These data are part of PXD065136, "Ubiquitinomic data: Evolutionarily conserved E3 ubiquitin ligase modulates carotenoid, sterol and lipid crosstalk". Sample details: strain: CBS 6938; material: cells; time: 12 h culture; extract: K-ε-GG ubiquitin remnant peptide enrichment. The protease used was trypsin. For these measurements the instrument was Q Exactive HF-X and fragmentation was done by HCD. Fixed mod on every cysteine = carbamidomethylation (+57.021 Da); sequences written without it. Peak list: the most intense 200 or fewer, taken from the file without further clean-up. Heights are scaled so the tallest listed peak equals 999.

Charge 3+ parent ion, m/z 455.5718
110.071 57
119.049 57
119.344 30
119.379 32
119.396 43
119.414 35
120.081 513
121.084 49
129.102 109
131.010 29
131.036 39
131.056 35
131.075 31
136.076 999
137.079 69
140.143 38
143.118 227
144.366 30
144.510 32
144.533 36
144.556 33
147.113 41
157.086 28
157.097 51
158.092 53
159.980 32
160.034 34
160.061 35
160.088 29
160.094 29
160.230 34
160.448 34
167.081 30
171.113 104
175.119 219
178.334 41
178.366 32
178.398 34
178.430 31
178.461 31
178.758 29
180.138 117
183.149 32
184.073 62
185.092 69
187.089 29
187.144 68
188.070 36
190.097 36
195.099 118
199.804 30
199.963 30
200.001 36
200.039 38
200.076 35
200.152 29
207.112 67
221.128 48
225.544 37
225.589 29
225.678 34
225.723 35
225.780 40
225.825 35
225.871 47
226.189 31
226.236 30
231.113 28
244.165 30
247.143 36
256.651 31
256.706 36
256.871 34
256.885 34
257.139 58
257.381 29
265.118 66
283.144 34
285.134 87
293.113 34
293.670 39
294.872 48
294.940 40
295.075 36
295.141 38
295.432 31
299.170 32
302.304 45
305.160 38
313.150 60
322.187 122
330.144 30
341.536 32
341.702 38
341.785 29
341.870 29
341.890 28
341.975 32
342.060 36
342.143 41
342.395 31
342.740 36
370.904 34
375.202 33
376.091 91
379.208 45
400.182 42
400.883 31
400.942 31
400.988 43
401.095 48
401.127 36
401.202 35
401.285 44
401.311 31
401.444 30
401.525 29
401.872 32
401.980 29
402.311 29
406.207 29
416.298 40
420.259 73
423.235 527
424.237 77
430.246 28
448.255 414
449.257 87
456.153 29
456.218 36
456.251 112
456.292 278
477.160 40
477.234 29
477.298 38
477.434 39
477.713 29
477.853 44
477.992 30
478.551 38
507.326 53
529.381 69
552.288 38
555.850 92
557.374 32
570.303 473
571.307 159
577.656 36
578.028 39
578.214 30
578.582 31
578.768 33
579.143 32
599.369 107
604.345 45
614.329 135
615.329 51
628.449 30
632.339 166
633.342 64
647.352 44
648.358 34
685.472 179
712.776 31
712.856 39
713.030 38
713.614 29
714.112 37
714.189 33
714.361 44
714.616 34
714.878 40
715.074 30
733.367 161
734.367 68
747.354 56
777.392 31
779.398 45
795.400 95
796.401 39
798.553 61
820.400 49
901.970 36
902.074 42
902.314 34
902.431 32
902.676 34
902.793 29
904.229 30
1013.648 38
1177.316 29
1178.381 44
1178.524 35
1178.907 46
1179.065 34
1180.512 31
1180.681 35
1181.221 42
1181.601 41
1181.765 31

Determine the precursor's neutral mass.
Multiplying (m/z − 1.00728) by 3 gives a neutral mass of 1363.694 Da.

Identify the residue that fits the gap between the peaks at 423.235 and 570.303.
Measured gap 147.068 versus residue mass 147.068: a match to phenylalanine (F).

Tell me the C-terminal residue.
Residue: arginine (R).

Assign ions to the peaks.
immonium F (120.081), immonium F+i (121.084), internal GV-28 (129.102), immonium Y (136.076), immonium Y+i (137.079), internal GV (157.097), y1-17 (158.092), internal PS-18 (167.081), y1 (175.119), internal PS (185.092), y2-17 (305.160), y2 (322.187), y3-17 (406.207), a4 (420.259), y3 (423.235), y3+i (424.237), b4-18 (430.246), b4 (448.255), b4+i (449.257), y4-18 (552.288), y4 (570.303), y4+i (571.307), a6 (604.345), b6-18 (614.329), b6-18+i (615.329), b6 (632.339), b6+i (633.342), y5 (733.367), y5+i (734.367), b7-18 (777.392), b7 (795.400), b7+i (796.401), y6 (820.400)

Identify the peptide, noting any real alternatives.
1. KGVYPSYFTFR 0.99

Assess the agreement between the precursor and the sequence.
Compared with the calculated m/z (455.5714), the error amounts to +0.8 ppm.